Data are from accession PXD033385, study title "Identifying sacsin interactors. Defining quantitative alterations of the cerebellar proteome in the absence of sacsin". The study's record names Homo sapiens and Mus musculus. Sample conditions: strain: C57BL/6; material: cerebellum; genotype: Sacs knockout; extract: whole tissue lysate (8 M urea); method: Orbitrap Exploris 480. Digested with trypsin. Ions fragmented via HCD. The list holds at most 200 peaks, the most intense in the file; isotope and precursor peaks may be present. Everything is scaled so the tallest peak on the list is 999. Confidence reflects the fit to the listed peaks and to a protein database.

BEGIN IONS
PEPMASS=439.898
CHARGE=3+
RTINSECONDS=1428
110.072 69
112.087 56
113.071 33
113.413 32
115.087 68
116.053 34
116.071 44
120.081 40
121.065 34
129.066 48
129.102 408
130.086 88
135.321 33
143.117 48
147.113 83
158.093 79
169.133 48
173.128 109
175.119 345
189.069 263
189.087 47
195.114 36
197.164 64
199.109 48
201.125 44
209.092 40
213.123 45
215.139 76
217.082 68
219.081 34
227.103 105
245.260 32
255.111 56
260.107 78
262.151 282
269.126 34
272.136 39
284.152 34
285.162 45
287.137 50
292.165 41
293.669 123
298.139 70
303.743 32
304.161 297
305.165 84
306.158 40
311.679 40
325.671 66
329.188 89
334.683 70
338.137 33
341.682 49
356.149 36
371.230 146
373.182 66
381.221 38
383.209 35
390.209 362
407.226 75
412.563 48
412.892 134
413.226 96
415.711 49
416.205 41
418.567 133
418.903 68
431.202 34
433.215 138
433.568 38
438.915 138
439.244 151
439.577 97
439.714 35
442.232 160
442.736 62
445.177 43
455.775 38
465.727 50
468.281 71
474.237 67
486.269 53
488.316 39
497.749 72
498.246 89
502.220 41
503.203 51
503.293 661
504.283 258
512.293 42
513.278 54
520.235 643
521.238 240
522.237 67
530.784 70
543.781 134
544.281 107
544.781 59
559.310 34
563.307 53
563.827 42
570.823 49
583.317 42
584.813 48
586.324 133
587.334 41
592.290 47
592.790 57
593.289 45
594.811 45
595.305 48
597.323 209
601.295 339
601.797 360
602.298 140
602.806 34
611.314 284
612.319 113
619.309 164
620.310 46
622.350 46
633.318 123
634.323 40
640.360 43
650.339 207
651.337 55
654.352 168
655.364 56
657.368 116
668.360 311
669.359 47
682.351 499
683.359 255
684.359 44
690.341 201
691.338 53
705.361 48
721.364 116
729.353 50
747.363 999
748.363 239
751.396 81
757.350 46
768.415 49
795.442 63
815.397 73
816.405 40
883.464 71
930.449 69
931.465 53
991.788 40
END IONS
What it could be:
#1 KIEPEAM[+15.9949]LQSR, probability 99%
Chemical formula: C55H96N16O19S
Calculated mass: 1316.6758 Da
Explained intensity: 26%
Bond coverage: 8 of 10
Species: Mus musculus
Assignments:
R-NH3 immonium 112.087
y1-NH3 158.093
y1 175.119
y2 262.151
y5-CH4SO²⁺ 293.669
internal PEA 298.139
y5²⁺ 325.671
b6²⁺ 334.683
b3 371.230
y3-NH3 373.182
y3 390.209
precursor-CH4SO³⁺ 418.567
precursor-CH4SO³⁺ isotope 418.903
y8-CH4SO²⁺ 442.232
y8-CH4SO²⁺ isotope 442.736
internal PEAM[+15.9949] 445.177
y8-NH3²⁺ 465.727
b4 468.281
y8²⁺ 474.237
y4-NH3 486.269
y4 503.293
b5 597.323
y6-CH4SO 657.368
b6 668.360
b6 isotope 669.359
y6 721.364
b7-CH4SO 751.396
b7 815.397
b7 isotope 816.405
y8-CH4SO 883.464
Likely interfering peptide: IDRPEAISEER, 3+, precursor 438.89. Ions: y2 304.161, y4 520.235, b5 611.314, y5 633.318, b6 682.351, y8 930.449